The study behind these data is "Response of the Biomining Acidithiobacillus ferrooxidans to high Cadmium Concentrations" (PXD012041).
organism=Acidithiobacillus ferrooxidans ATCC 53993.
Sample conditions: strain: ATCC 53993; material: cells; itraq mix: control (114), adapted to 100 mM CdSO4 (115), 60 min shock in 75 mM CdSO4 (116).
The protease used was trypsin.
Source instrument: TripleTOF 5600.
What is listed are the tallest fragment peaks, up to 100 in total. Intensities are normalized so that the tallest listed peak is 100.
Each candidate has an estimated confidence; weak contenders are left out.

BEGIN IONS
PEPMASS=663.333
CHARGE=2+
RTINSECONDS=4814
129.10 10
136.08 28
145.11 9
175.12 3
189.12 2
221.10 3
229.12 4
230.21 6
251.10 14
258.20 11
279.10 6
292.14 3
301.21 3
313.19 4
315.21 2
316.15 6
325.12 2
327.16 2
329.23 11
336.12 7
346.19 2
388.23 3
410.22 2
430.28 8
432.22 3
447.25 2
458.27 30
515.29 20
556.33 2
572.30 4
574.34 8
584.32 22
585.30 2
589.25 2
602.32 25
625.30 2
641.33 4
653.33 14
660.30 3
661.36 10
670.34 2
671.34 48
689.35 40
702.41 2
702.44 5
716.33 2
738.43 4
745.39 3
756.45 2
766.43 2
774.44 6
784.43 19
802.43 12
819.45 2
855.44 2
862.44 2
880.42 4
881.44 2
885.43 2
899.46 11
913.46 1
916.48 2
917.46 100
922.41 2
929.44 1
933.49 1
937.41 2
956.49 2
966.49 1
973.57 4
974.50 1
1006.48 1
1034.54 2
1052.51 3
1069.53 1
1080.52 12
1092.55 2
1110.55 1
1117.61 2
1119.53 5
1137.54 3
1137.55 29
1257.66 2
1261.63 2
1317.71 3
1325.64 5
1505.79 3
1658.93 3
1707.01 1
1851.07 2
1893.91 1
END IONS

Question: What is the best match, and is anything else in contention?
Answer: [iTRAQ4plex]-LAEGSSIDYGVA
Match probability: 99%

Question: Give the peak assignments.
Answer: y2 = 189.12; b1 = 258.20; b2 = 329.23; a3 = 430.28; b3 = 458.27; b4 = 515.29; b5-H2O = 584.32; b5 = 602.32; a6 = 661.36; b6-H2O = 671.34; b6 = 689.35; a7 = 774.44; b7-H2O = 784.43; b7 = 802.43; b8-H2O = 899.46; b8 = 917.46; b9 = 1080.52; b10-H2O = 1119.53; b10 = 1137.55

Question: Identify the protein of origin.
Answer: Large ribosomal subunit protein uL23 (rplW, B5ELY1), residues 86 to 97.

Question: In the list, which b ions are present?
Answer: b1, b2, b3, b4, b5, b6, b7, b8, b9 and b10.

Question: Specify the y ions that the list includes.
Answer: y2.

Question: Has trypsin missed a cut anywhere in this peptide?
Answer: None present.